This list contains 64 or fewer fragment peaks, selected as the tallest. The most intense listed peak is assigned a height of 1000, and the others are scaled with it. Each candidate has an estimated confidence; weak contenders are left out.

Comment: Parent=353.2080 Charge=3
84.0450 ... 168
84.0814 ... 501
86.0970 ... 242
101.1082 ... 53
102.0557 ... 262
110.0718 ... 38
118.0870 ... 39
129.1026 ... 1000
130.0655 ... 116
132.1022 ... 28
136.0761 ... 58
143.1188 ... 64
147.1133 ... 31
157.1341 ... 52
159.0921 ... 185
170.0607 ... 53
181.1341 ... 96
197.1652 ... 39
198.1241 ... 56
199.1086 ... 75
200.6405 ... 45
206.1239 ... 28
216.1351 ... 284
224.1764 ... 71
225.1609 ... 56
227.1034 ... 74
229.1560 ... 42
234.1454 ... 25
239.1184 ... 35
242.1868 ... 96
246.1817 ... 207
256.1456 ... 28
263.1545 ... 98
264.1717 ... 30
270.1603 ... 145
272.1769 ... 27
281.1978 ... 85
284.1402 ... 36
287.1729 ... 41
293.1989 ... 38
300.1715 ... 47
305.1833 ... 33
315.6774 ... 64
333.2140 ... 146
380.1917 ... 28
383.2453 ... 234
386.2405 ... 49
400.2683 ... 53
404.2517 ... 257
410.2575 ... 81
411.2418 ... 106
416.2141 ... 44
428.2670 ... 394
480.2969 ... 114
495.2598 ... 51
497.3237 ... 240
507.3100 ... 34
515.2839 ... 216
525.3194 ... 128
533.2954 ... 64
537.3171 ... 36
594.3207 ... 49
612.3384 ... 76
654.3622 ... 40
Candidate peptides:
* KLWPEASKV	99%
Modifications: none
Formula: C50H80N12O13
Theoretical neutral mass: 1056.5968 Da
Precursor error: +5.1 ppm
Backbone bonds with an ion: 7 of 8
Protein's organism: Homo sapiens
Residues the ladder does not order: K1-L2
Peak annotations: 118.0870 = y1, 246.1817 = y2, 333.2140 = y3, 404.2517 = y4, 533.2954 = y5, 315.6774 = y6^2, 242.1868 = b2, 428.2670 = b3, 525.3194 = b4, 654.3622 = b5, 229.1560 = y2-NH3, 386.2405 = y4-H2O, 515.2839 = y5-H2O, 612.3384 = y6-H2O, 224.1764 = b2-H2O, 225.1609 = b2-NH3, 410.2575 = b3-H2O, 411.2418 = b3-NH3, 206.1239 = b3-NH3^2, 507.3100 = b4-H2O, 101.1082 = a1, 400.2683 = a3, 497.3237 = a4, 287.1729 = int(ASK), 416.2141 = int(EASK), 84.0450 = immonium E-H2O, 84.0814 = immonium K-NH3, 86.0970 = immonium L/I, 102.0557 = immonium E, 159.0921 = immonium W

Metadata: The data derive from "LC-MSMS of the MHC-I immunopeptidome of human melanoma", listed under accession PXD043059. The sample analysed here came from Homo sapiens. Experimental condition: extract: MHC class I immunoprecipitated peptides. The workflow contained no protease digestion step. Acquisition was done on orbitrap.